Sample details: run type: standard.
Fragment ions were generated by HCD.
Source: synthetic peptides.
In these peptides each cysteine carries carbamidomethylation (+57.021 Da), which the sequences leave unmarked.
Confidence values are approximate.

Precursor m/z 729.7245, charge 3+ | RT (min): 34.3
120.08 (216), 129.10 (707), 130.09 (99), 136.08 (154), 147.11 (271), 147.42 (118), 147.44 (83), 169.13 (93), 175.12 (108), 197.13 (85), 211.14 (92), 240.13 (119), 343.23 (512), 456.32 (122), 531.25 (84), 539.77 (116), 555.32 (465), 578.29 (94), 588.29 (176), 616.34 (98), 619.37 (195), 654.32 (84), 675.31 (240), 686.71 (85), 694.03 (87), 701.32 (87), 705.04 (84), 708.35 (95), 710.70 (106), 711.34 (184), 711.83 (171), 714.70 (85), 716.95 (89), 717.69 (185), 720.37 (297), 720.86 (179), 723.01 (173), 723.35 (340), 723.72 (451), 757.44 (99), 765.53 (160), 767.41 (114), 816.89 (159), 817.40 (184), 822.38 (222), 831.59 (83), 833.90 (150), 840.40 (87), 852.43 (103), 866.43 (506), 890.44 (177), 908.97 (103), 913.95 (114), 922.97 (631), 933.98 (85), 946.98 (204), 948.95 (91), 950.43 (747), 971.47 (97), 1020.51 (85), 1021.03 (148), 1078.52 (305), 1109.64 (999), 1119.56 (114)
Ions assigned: y1+ +K at 147.11, y3+ +PV at 343.23, y4+ +L at 456.32, y7+ +PLV at 765.53, y10+ +PSC at 1109.64, y10++ at 555.32, y11++ +K at 619.37, b6+ at 675.31, b7+ +F at 822.38, b8+ +Q at 950.43, b9+ +K at 1078.52, b9++ at 539.77, b10++ +P at 588.29, b12++ +SC at 711.83, b14++ +PL at 816.89, b15++ +V at 866.43, b16++ +L at 922.97, b18++ +PV at 1021.03, y1-H2O+ at 129.10, y1-NH3+ at 130.09, b9-NH3++ at 531.25, precursor-H2O+++ at 723.72, internal PV-CO at 169.13, internal PV at 197.13, internal PL at 211.14, immonium F at 120.08, b14++ isotope at 817.40
Best candidate: STQRSDFQKPSCPLVLPVK
Confidence in the match: secure
Error: -0.0 ppm
Explained intensity: 64%
Cleavages seen: 10 of 18
Neutral mass: 2186.152 Da